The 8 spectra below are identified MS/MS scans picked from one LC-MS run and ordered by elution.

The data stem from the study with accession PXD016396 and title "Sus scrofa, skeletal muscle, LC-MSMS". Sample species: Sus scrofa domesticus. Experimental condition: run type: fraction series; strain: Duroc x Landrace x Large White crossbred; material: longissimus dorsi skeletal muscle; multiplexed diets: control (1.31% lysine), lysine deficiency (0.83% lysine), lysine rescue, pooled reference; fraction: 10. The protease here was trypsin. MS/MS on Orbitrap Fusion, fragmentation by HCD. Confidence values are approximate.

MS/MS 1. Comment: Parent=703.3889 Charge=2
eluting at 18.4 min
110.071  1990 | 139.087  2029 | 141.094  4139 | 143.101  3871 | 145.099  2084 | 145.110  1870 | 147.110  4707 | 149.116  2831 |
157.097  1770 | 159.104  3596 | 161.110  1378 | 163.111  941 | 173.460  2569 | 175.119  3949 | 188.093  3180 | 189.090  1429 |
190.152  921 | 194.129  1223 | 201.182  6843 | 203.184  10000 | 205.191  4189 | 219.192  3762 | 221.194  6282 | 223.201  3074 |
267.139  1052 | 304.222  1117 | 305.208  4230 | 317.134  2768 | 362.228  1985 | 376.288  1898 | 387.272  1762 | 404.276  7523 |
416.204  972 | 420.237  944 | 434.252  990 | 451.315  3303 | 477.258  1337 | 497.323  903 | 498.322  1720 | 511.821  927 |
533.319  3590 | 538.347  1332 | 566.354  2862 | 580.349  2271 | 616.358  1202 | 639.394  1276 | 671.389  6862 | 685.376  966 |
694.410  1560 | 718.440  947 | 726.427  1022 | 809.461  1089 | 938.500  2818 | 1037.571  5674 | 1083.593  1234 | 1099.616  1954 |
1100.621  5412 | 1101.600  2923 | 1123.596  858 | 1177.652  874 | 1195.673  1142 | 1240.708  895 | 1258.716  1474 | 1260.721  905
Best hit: [+304.2054]-VEM[+15.9949]STSK[+304.2054], 0.90
Share of listed intensity explained: 22%; Backbone bonds with an ion: 6 of 6; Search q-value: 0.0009
Interpreted peaks:
110.071  1990 <none> | 139.087  2029 <none> | 141.094  4139 <none> | 143.101  3871 <none> | 145.099  2084 <none> | 145.110  1870 <none> | 147.110  4707 <none> | 149.116  2831 <none> |
157.097  1770 <none> | 159.104  3596 <none> | 161.110  1378 <none> | 163.111  941 <none> | 173.460  2569 <none> | 175.119  3949 <none> | 188.093  3180 <none> | 189.090  1429 <none> |
190.152  921 <none> | 194.129  1223 <none> | 201.182  6843 <none> | 203.184  10000 <none> | 205.191  4189 <none> | 219.192  3762 <none> | 221.194  6282 <none> | 223.201  3074 <none> |
267.139  1052 <none> | 304.222  1117 <none> | 305.208  4230 <intact tag> | 317.134  2768 <none> | 362.228  1985 <none> | 376.288  1898 <a1> | 387.272  1762 <none> | 404.276  7523 <b1> |
416.204  972 <none> | 420.237  944 <none> | 434.252  990 <none> | 451.315  3303 <y1> | 477.258  1337 <none> | 497.323  903 <none> | 498.322  1720 <none> | 511.821  927 <none> |
533.319  3590 <b2> | 538.347  1332 <y2> | 566.354  2862 <none> | 580.349  2271 <none> | 616.358  1202 <b3-CH4SO> | 639.394  1276 <y3> | 671.389  6862 <precursor-CH4SO++> | 685.376  966 <none> |
694.410  1560 <none> | 718.440  947 <none> | 726.427  1022 <y4> | 809.461  1089 <y5-CH4SO> | 938.500  2818 <y6-CH4SO> | 1037.571  5674 <none> | 1083.593  1234 <none> | 1099.616  1954 <none> |
1100.621  5412 <none> | 1101.600  2923 <none> | 1123.596  858 <none> | 1177.652  874 <none> | 1195.673  1142 <none> | 1240.708  895 <none> | 1258.716  1474 <none> | 1260.721  905 <none>

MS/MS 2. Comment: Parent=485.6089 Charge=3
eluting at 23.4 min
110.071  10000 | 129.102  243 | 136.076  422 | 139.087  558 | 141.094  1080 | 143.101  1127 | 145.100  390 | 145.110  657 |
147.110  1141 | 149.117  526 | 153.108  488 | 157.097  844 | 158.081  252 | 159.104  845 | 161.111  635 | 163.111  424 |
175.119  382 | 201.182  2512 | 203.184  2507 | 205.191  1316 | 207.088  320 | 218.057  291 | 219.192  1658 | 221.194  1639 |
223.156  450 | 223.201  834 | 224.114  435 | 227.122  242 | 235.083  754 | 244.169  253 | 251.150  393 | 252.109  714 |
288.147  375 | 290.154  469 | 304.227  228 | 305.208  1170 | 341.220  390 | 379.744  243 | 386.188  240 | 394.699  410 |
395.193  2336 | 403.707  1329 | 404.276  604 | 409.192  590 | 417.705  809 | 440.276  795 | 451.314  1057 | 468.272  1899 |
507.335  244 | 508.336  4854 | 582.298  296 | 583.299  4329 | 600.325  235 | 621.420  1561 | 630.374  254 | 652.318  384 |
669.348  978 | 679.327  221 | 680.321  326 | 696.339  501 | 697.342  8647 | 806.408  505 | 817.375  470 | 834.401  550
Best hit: [+304.2054]-YDNHLGK[+304.2054], 0.99
Share of listed intensity explained: 58%; Backbone bonds with an ion: 6 of 6; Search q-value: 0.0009
Interpreted peaks:
110.071  10000 <immonium H> | 129.102  243 <none> | 136.076  422 <immonium Y> | 139.087  558 <none> | 141.094  1080 <none> | 143.101  1127 <none> | 145.100  390 <none> | 145.110  657 <none> |
147.110  1141 <none> | 149.117  526 <none> | 153.108  488 <none> | 157.097  844 <none> | 158.081  252 <none> | 159.104  845 <none> | 161.111  635 <none> | 163.111  424 <none> |
175.119  382 <none> | 201.182  2512 <none> | 203.184  2507 <none> | 205.191  1316 <none> | 207.088  320 <none> | 218.057  291 <none> | 219.192  1658 <none> | 221.194  1639 <none> |
223.156  450 <internal-HL-CO> | 223.201  834 <none> | 224.114  435 <internal-NH-CO> | 227.122  242 <none> | 235.083  754 <none> | 244.169  253 <none> | 251.150  393 <internal-HL> | 252.109  714 <internal-NH> |
288.147  375 <none> | 290.154  469 <none> | 304.227  228 <none> | 305.208  1170 <intact tag> | 341.220  390 <none> | 379.744  243 <y4++> | 386.188  240 <none> | 394.699  410 <none> |
395.193  2336 <none> | 403.707  1329 <none> | 404.276  604 <none> | 409.192  590 <b4-NH3++> | 417.705  809 <b4++> | 440.276  795 <a1> | 451.314  1057 <y1> | 468.272  1899 <b1> |
507.335  244 <none> | 508.336  4854 <y2> | 582.298  296 <none> | 583.299  4329 <b2> | 600.325  235 <none> | 621.420  1561 <y3> | 630.374  254 <none> | 652.318  384 <none> |
669.348  978 <a3> | 679.327  221 <b3-H2O> | 680.321  326 <b3-NH3> | 696.339  501 <none> | 697.342  8647 <b3> | 806.408  505 <a4> | 817.375  470 <b4-NH3> | 834.401  550 <b4>

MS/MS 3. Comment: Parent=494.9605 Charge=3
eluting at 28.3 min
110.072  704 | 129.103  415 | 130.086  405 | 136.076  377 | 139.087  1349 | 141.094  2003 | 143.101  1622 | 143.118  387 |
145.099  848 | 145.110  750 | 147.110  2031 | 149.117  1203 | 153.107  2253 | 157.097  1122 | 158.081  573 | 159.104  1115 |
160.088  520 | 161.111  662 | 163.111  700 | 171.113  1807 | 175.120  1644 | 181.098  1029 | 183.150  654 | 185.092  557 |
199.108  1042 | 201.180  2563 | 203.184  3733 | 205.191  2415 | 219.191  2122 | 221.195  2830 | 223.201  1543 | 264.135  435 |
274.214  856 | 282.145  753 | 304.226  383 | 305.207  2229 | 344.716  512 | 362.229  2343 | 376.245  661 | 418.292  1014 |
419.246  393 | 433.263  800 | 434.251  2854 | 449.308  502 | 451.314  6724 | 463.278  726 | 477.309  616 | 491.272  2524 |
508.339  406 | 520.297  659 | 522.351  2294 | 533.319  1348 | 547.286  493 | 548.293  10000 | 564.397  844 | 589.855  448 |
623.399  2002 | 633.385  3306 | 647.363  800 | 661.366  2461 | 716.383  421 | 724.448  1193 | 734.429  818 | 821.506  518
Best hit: [+304.2054]-GEGIPTTAK[+304.2054] with an M+1 precursor, 0.99
Share of listed intensity explained: 33%; Backbone bonds with an ion: 7 of 8; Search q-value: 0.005
Interpreted peaks:
110.072  704 <none> | 129.103  415 <none> | 130.086  405 <none> | 136.076  377 <none> | 139.087  1349 <none> | 141.094  2003 <none> | 143.101  1622 <none> | 143.118  387 <none> |
145.099  848 <none> | 145.110  750 <none> | 147.110  2031 <none> | 149.117  1203 <none> | 153.107  2253 <none> | 157.097  1122 <none> | 158.081  573 <none> | 159.104  1115 <none> |
160.088  520 <none> | 161.111  662 <none> | 163.111  700 <none> | 171.113  1807 <none> | 175.120  1644 <none> | 181.098  1029 <none> | 183.150  654 <none> | 185.092  557 <none> |
199.108  1042 <none> | 201.180  2563 <none> | 203.184  3733 <none> | 205.191  2415 <none> | 219.191  2122 <none> | 221.195  2830 <none> | 223.201  1543 <none> | 264.135  435 <none> |
274.214  856 <none> | 282.145  753 <none> | 304.226  383 <none> | 305.207  2229 <intact tag> | 344.716  512 <none> | 362.229  2343 <b1> | 376.245  661 <none> | 418.292  1014 <none> |
419.246  393 <none> | 433.263  800 <none> | 434.251  2854 <none> | 449.308  502 <none> | 451.314  6724 <y1> | 463.278  726 <a2> | 477.309  616 <none> | 491.272  2524 <b2> |
508.339  406 <none> | 520.297  659 <a3> | 522.351  2294 <y2> | 533.319  1348 <none> | 547.286  493 <none> | 548.293  10000 <b3> | 564.397  844 <none> | 589.855  448 <none> |
623.399  2002 <y3> | 633.385  3306 <none> | 647.363  800 <none> | 661.366  2461 <none> | 716.383  421 <none> | 724.448  1193 <y4> | 734.429  818 <none> | 821.506  518 <none>

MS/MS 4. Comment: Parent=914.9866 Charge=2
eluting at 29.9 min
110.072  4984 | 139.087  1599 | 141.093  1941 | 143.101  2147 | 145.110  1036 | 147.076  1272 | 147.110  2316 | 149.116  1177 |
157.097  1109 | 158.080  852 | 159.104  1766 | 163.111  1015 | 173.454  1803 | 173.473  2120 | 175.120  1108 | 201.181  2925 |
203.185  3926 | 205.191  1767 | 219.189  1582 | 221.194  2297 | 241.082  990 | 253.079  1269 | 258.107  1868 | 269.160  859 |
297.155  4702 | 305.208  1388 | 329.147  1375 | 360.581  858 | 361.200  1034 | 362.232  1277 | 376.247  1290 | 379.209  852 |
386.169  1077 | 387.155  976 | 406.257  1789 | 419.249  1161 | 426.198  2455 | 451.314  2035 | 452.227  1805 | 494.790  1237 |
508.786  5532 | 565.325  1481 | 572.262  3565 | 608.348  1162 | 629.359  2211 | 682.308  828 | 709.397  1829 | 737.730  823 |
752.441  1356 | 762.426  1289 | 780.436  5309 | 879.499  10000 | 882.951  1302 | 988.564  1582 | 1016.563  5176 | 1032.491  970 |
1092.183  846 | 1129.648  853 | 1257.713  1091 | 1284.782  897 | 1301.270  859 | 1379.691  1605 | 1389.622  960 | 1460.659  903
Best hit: [+304.2054]-TTTTAVHIQPAQEQ, 0.99
Share of listed intensity explained: 54%; Backbone bonds with an ion: 9 of 13; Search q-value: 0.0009
Interpreted peaks:
110.072  4984 <immonium H> | 139.087  1599 <none> | 141.093  1941 <none> | 143.101  2147 <none> | 145.110  1036 <none> | 147.076  1272 <y1> | 147.110  2316 <none> | 149.116  1177 <none> |
157.097  1109 <none> | 158.080  852 <none> | 159.104  1766 <none> | 163.111  1015 <none> | 173.454  1803 <none> | 173.473  2120 <none> | 175.120  1108 <none> | 201.181  2925 <none> |
203.185  3926 <none> | 205.191  1767 <none> | 219.189  1582 <none> | 221.194  2297 <none> | 241.082  990 <none> | 253.079  1269 <none> | 258.107  1868 <y2-H2O> | 269.160  859 <none> |
297.155  4702 <internal-QPA> | 305.208  1388 <intact tag> | 329.147  1375 <none> | 360.581  858 <none> | 361.200  1034 <none> | 362.232  1277 <none> | 376.247  1290 <none> | 379.209  852 <internal-HIQ> |
386.169  1077 <y3-H2O> | 387.155  976 <y3-NH3> | 406.257  1789 <b1> | 419.249  1161 <none> | 426.198  2455 <internal-PAQE> | 451.314  2035 <none> | 452.227  1805 <none> | 494.790  1237 <none> |
508.786  5532 <b7++> | 565.325  1481 <b8++> | 572.262  3565 <y5> | 608.348  1162 <b3> | 629.359  2211 <b9++> | 682.308  828 <y6-H2O> | 709.397  1829 <b4> | 737.730  823 <none> |
752.441  1356 <a5> | 762.426  1289 <b5-H2O> | 780.436  5309 <b5> | 879.499  10000 <b6> | 882.951  1302 <none> | 988.564  1582 <a7> | 1016.563  5176 <b7> | 1032.491  970 <y9-NH3> |
1092.183  846 <none> | 1129.648  853 <b8> | 1257.713  1091 <b9> | 1284.782  897 <none> | 1301.270  859 <none> | 1379.691  1605 <none> | 1389.622  960 <none> | 1460.659  903 <none>

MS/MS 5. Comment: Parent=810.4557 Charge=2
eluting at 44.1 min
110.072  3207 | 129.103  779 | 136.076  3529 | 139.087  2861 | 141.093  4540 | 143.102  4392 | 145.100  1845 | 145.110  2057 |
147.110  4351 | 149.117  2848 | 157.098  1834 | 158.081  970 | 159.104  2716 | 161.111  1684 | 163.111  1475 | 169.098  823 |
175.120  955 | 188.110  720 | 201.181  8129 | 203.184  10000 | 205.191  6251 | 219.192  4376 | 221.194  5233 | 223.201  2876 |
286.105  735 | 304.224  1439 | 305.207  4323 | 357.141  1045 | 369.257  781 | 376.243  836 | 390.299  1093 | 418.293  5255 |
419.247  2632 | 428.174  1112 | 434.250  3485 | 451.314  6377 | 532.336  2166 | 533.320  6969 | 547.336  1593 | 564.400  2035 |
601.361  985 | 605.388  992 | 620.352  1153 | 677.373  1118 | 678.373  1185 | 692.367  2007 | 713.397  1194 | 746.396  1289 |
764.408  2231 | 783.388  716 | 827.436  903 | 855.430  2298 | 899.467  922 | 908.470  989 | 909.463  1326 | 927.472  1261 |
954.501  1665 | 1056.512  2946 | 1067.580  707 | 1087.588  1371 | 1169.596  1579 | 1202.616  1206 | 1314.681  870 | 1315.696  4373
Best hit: [+304.2054]-LN[+0.9840]SGSYELK[+304.2054], 0.99
Share of listed intensity explained: 26%; Backbone bonds with an ion: 8 of 8; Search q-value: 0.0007
Interpreted peaks:
110.072  3207 <none> | 129.103  779 <none> | 136.076  3529 <immonium Y> | 139.087  2861 <none> | 141.093  4540 <none> | 143.102  4392 <none> | 145.100  1845 <none> | 145.110  2057 <none> |
147.110  4351 <none> | 149.117  2848 <none> | 157.098  1834 <none> | 158.081  970 <none> | 159.104  2716 <none> | 161.111  1684 <none> | 163.111  1475 <none> | 169.098  823 <none> |
175.120  955 <none> | 188.110  720 <none> | 201.181  8129 <none> | 203.184  10000 <none> | 205.191  6251 <none> | 219.192  4376 <none> | 221.194  5233 <none> | 223.201  2876 <none> |
286.105  735 <none> | 304.224  1439 <none> | 305.207  4323 <none> | 357.141  1045 <none> | 369.257  781 <none> | 376.243  836 <none> | 390.299  1093 <a1> | 418.293  5255 <b1> |
419.247  2632 <none> | 428.174  1112 <none> | 434.250  3485 <none> | 451.314  6377 <y1> | 532.336  2166 <none> | 533.320  6969 <b2> | 547.336  1593 <none> | 564.400  2035 <y2> |
601.361  985 <none> | 605.388  992 <none> | 620.352  1153 <b3> | 677.373  1118 <b4> | 678.373  1185 <none> | 692.367  2007 <none> | 713.397  1194 <none> | 746.396  1289 <b5-H2O> |
764.408  2231 <b5> | 783.388  716 <none> | 827.436  903 <none> | 855.430  2298 <none> | 899.467  922 <none> | 908.470  989 <none> | 909.463  1326 <b6-H2O> | 927.472  1261 <b6> |
954.501  1665 <none> | 1056.512  2946 <b7> | 1067.580  707 <none> | 1087.588  1371 <y7> | 1169.596  1579 <b8> | 1202.616  1206 <y8> | 1314.681  870 <none> | 1315.696  4373 <none>

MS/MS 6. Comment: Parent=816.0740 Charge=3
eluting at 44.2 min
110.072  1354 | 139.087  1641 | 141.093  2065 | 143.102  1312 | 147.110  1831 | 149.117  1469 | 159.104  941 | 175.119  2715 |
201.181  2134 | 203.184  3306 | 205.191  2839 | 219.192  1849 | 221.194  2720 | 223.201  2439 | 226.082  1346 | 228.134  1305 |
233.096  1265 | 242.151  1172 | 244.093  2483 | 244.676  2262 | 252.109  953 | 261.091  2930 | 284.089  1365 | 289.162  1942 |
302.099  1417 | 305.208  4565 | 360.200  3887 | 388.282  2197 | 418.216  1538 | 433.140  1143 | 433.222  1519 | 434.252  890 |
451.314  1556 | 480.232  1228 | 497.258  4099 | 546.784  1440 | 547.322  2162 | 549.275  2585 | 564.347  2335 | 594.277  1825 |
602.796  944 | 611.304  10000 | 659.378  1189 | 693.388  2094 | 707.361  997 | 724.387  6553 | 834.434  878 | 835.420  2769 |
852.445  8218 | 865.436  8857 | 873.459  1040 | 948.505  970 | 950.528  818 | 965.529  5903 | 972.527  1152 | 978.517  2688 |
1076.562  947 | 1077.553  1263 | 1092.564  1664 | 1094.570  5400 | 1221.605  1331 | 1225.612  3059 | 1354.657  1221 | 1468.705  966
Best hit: K[+304.2054]MEGDLNEMEIQLNHANR, 0.90; alternatively [+304.2054]-KMEGDLNEMEIQLNHANR, 0.05
Share of listed intensity explained: 72%; Backbone bonds with an ion: 15 of 17; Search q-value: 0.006
Interpreted peaks for the first candidate:
110.072  1354 <immonium H> | 139.087  1641 <none> | 141.093  2065 <none> | 143.102  1312 <none> | 147.110  1831 <none> | 149.117  1469 <none> | 159.104  941 <none> | 175.119  2715 <y1> |
201.181  2134 <none> | 203.184  3306 <none> | 205.191  2839 <none> | 219.192  1849 <none> | 221.194  2720 <none> | 223.201  2439 <none> | 226.082  1346 <internal-NE-H2O> | 228.134  1305 <internal-LN> |
233.096  1265 <internal-ME-CO> | 242.151  1172 <internal-IQ> | 244.093  2483 <internal-NE> | 244.676  2262 <none> | 252.109  953 <internal-NH> | 261.091  2930 <internal-ME> | 284.089  1365 <internal-EGD-H2O> | 289.162  1942 <y2> |
302.099  1417 <internal-EGD> | 305.208  4565 <none> | 360.200  3887 <y3> | 388.282  2197 <none> | 418.216  1538 <y7-NH3++> | 433.140  1143 <internal-MEGD> | 433.222  1519 <b5++> | 434.252  890 <none> |
451.314  1556 <none> | 480.232  1228 <y4-NH3> | 497.258  4099 <y4> | 546.784  1440 <b7++> | 547.322  2162 <b2-NH3> | 549.275  2585 <none> | 564.347  2335 <b2> | 594.277  1825 <y5-NH3> |
602.796  944 <b8-NH3++> | 611.304  10000 <y5> | 659.378  1189 <none> | 693.388  2094 <b3> | 707.361  997 <y6-NH3> | 724.387  6553 <y6> | 834.434  878 <none> | 835.420  2769 <y7-NH3> |
852.445  8218 <y7> | 865.436  8857 <b5> | 873.459  1040 <none> | 948.505  970 <y8-NH3> | 950.528  818 <a6> | 965.529  5903 <y8> | 972.527  1152 <none> | 978.517  2688 <b6> |
1076.562  947 <y9-H2O> | 1077.553  1263 <y9-NH3> | 1092.564  1664 <b7> | 1094.570  5400 <y9> | 1221.605  1331 <b8> | 1225.612  3059 <y10> | 1354.657  1221 <y11> | 1468.705  966 <y12>

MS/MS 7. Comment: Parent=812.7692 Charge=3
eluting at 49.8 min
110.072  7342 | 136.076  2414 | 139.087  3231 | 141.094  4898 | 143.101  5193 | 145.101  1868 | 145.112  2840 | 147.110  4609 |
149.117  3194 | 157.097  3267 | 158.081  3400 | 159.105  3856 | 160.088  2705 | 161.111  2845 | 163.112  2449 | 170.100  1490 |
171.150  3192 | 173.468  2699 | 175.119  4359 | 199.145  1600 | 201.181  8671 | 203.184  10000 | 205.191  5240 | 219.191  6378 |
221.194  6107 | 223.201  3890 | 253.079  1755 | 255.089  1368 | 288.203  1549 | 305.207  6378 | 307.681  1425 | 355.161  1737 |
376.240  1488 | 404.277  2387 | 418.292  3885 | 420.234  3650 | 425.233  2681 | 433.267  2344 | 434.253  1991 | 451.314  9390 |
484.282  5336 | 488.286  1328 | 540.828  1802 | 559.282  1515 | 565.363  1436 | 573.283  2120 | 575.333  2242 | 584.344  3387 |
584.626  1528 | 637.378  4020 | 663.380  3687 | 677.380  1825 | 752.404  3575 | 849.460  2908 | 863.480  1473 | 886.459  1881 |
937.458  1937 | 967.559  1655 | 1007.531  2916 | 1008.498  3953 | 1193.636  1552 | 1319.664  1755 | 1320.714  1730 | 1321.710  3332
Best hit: [+304.2054]-DK[+304.2054]DISWFSPN[+0.9840]GEK[+304.2054], 0.99
Share of listed intensity explained: 20%; Backbone bonds with an ion: 9 of 12; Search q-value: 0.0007
Interpreted peaks:
110.072  7342 <none> | 136.076  2414 <none> | 139.087  3231 <none> | 141.094  4898 <none> | 143.101  5193 <none> | 145.101  1868 <none> | 145.112  2840 <none> | 147.110  4609 <none> |
149.117  3194 <none> | 157.097  3267 <none> | 158.081  3400 <none> | 159.105  3856 <none> | 160.088  2705 <none> | 161.111  2845 <none> | 163.112  2449 <none> | 170.100  1490 <none> |
171.150  3192 <none> | 173.468  2699 <none> | 175.119  4359 <none> | 199.145  1600 <none> | 201.181  8671 <none> | 203.184  10000 <none> | 205.191  5240 <none> | 219.191  6378 <none> |
221.194  6107 <none> | 223.201  3890 <none> | 253.079  1755 <none> | 255.089  1368 <none> | 288.203  1549 <none> | 305.207  6378 <none> | 307.681  1425 <none> | 355.161  1737 <none> |
376.240  1488 <none> | 404.277  2387 <none> | 418.292  3885 <none> | 420.234  3650 <b1> | 425.233  2681 <y5++> | 433.267  2344 <none> | 434.253  1991 <none> | 451.314  9390 <y1> |
484.282  5336 <b3++> | 488.286  1328 <none> | 540.828  1802 <b4++> | 559.282  1515 <none> | 565.363  1436 <none> | 573.283  2120 <none> | 575.333  2242 <b5-H2O++> | 584.344  3387 <b5++> |
584.626  1528 <none> | 637.378  4020 <y3> | 663.380  3687 <none> | 677.380  1825 <b6++> | 752.404  3575 <y4> | 849.460  2908 <y5> | 863.480  1473 <none> | 886.459  1881 <none> |
937.458  1937 <none> | 967.559  1655 <b3> | 1007.531  2916 <none> | 1008.498  3953 <none> | 1193.636  1552 <none> | 1319.664  1755 <none> | 1320.714  1730 <none> | 1321.710  3332 <none>

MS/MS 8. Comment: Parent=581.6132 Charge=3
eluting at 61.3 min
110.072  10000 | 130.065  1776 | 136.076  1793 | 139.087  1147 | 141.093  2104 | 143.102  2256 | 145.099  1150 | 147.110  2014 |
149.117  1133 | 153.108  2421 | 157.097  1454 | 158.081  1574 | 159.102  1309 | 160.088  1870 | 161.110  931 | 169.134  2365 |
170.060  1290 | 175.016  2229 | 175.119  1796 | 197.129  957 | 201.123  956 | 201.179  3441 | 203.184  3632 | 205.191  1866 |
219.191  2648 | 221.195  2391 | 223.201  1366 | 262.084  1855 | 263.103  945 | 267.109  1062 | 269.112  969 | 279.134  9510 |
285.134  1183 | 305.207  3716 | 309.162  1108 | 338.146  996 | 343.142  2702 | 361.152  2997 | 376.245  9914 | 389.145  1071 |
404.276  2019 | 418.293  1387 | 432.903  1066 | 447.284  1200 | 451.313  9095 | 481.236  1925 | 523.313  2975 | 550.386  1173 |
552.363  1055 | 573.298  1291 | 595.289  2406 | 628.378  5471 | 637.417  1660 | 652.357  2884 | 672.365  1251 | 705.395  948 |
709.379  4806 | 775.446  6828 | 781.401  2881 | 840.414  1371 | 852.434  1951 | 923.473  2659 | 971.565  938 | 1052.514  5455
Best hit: [+304.2054]-AFEEAAEHFQPY, 0.99
Share of listed intensity explained: 33%; Backbone bonds with an ion: 9 of 11; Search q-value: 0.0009
Interpreted peaks:
110.072  10000 <immonium H> | 130.065  1776 <none> | 136.076  1793 <immonium Y> | 139.087  1147 <none> | 141.093  2104 <none> | 143.102  2256 <none> | 145.099  1150 <none> | 147.110  2014 <none> |
149.117  1133 <none> | 153.108  2421 <none> | 157.097  1454 <none> | 158.081  1574 <none> | 159.102  1309 <none> | 160.088  1870 <none> | 161.110  931 <none> | 169.134  2365 <none> |
170.060  1290 <none> | 175.016  2229 <none> | 175.119  1796 <none> | 197.129  957 <none> | 201.123  956 <none> | 201.179  3441 <none> | 203.184  3632 <none> | 205.191  1866 <none> |
219.191  2648 <none> | 221.195  2391 <none> | 223.201  1366 <none> | 262.084  1855 <none> | 263.103  945 <none> | 267.109  1062 <none> | 269.112  969 <none> | 279.134  9510 <y2> |
285.134  1183 <none> | 305.207  3716 <none> | 309.162  1108 <none> | 338.146  996 <internal-AEH> | 343.142  2702 <none> | 361.152  2997 <none> | 376.245  9914 <b1> | 389.145  1071 <none> |
404.276  2019 <none> | 418.293  1387 <none> | 432.903  1066 <none> | 447.284  1200 <none> | 451.313  9095 <none> | 481.236  1925 <none> | 523.313  2975 <b2> | 550.386  1173 <none> |
552.363  1055 <none> | 573.298  1291 <none> | 595.289  2406 <b8++> | 628.378  5471 <none> | 637.417  1660 <none> | 652.357  2884 <b3> | 672.365  1251 <none> | 705.395  948 <none> |
709.379  4806 <none> | 775.446  6828 <none> | 781.401  2881 <b4> | 840.414  1371 <none> | 852.434  1951 <b5> | 923.473  2659 <b6> | 971.565  938 <none> | 1052.514  5455 <b7>